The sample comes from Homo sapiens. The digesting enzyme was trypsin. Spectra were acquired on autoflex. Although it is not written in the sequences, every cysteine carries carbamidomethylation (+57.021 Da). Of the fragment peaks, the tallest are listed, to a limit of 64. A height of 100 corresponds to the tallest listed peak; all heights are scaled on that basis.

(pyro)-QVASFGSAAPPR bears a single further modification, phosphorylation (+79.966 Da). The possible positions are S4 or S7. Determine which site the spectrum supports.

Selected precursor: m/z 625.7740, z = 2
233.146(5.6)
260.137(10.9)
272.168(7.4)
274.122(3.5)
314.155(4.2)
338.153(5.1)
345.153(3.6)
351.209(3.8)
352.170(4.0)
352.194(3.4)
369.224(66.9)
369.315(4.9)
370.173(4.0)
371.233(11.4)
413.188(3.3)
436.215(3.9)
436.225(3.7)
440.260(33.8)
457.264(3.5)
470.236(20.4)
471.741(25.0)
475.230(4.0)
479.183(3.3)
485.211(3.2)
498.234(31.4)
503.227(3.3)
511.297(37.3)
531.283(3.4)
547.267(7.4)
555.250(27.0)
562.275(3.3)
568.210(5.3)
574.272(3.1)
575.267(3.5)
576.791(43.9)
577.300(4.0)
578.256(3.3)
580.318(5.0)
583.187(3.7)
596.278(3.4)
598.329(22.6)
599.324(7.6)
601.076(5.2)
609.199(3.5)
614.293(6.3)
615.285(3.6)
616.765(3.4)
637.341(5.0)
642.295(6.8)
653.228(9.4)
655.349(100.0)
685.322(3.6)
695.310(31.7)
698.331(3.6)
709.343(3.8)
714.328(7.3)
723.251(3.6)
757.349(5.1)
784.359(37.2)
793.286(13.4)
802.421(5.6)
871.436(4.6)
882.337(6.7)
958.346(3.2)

Result: site S4, (pyro)-QVAS(ph)FGSAAPPR. Modification at S4 explains y6 at 598.329, b6 at 653.228 and y7 at 655.349; modification at S7 does not.

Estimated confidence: 0.99
Assignments: 272.168 is y2 | 352.194 is y3-17 | 369.224 is y3 | 436.225 is y9-98^2 | 440.260 is y4 | 471.741 is y10-98^2 | 485.211 is y9^2 | 498.234 is b5-98 | 511.297 is y5 | 555.250 is b6-98 | 576.791 is precursor-98^2 | 580.318 is y6-18 | 598.329 is y6 | 637.341 is y7-18 | 653.228 is b6 | 655.349 is y7 | 784.359 is b9-98 | 793.286 is b8-18 | 802.421 is y8 | 871.436 is y9-98 | 882.337 is b9